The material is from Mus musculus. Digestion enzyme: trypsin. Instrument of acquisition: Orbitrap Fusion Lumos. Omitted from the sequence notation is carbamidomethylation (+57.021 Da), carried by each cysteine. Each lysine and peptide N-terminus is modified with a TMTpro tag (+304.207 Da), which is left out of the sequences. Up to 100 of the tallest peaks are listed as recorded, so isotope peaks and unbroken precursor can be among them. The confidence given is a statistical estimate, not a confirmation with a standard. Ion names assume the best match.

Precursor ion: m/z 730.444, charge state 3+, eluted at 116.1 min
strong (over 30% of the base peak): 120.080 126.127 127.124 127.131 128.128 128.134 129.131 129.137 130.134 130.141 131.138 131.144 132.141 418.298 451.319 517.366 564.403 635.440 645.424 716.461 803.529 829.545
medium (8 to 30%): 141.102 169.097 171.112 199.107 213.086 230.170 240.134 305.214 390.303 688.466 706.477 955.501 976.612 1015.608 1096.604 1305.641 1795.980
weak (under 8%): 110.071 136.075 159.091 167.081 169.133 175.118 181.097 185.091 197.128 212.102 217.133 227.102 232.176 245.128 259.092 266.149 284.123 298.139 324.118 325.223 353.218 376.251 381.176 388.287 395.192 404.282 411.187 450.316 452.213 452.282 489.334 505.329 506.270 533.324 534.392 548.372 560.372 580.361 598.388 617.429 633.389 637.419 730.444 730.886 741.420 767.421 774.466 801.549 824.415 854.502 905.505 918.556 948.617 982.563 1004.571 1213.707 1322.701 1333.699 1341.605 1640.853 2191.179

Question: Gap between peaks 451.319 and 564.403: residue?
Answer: Spacing 113.084 -> leucine or isoleucine (L/I), residue mass 113.084.

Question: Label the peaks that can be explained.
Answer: [(716.461, "b4"), (451.319, "y1"), (803.529, "y5"), (645.424, "b3"), (829.545, "b5"), (418.298, "b1"), (564.403, "y2"), (517.366, "b2"), (129.131, "tag reporter"), (130.134, "tag reporter"), (130.141, "tag reporter"), (126.127, "tag reporter"), (635.440, "y3"), (128.134, "tag reporter"), (131.138, "tag reporter"), (128.128, "tag reporter"), (132.141, "tag reporter"), (129.137, "tag reporter"), (131.144, "tag reporter"), (127.131, "tag reporter"), (120.080, "Imm-F"), (127.124, "tag reporter"), (305.214, "tag ion"), (976.612, "b6"), (1015.608, "y7"), (169.097, "internal-PA"), (240.134, "internal-PAA"), (706.477, "y4"), (213.086, "internal-PD"), (390.303, "a1"), (199.107, "internal-PT"), (171.112, "internal-PT-CO"), (141.102, "internal-PA-CO"), (688.466, "y4-H2O"), (801.549, "a5"), (452.213, "internal-PDPAA"), (1213.707, "y9"), (381.176, "internal-PDPA"), (948.617, "a6"), (918.556, "y6"), (181.097, "internal-PT-H2O"), (185.091, "internal-PD-CO"), (284.123, "internal-DPA"), (730.444, "p^3"), (617.429, "a3"), (245.128, "internal-FP"), (217.133, "internal-FP-CO"), (411.187, "internal-PTPD"), (353.218, "internal-PAAL")]

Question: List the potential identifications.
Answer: {"LVQAIFPTPDPAALK": "99%"}

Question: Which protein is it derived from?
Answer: Histone acetyltransferase p300 (Ep300, B2RWS6), residues 588 to 602; it is shared, with other genes numbering 2.

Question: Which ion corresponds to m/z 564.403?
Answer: Assignment for m/z 564.403: y2, i.e. the last 2 residues (LK), charge 1+.

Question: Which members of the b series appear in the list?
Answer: b1, b2, b3, b4, b5 and b6.